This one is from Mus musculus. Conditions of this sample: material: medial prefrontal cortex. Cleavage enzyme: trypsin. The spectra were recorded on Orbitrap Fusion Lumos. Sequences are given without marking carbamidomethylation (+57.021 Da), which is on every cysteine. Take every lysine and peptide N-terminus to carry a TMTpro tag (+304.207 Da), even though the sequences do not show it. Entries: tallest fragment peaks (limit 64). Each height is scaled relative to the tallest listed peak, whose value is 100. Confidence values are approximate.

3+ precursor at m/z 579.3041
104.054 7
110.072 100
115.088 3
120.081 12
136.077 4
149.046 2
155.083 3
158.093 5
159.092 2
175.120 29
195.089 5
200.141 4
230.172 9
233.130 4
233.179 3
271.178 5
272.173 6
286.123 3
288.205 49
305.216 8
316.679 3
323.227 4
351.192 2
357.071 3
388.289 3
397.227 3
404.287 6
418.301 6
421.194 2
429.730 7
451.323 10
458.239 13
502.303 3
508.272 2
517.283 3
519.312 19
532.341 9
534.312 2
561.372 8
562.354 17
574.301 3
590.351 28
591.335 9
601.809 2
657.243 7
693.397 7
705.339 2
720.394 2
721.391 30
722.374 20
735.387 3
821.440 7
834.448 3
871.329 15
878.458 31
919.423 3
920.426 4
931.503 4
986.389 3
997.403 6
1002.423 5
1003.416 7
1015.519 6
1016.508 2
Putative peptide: VDAMHGVMGPYVR (very strong)
Theoretical neutral mass: 1734.8870 Da
Mass error: +2.0 ppm
Matched intensity: 63%
Bond coverage: 10 of 12
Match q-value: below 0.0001
Protein: Phosphoglucomutase-like protein 5 (Pgm5, Q8BZF8)
Precursor neutral mass: 1734.890 Da
Order taken from the database: P10-V12
Peak assignments: 104.054 -> immonium M; 110.072 -> immonium H; 136.077 -> immonium Y; 155.083 -> internal GP; 158.093 -> y1-NH3; 175.120 -> y1; 195.089 -> internal HG; 286.123 -> internal MGP; 305.216 -> intact tag; 404.287 -> b1; 429.730 -> b5 2+; 458.239 -> b6 2+; 508.272 -> y9 2+; 517.283 -> y4-NH3; 519.312 -> b2; 534.312 -> y4; 562.354 -> a3; 574.301 -> y5-NH3; 590.351 -> b3; 591.335 -> y5; 601.809 -> b9 2+; 693.397 -> a4; 705.339 -> y6-NH3; 721.391 -> b4; 722.374 -> y6; 821.440 -> y7; 878.458 -> y8; 1015.519 -> y9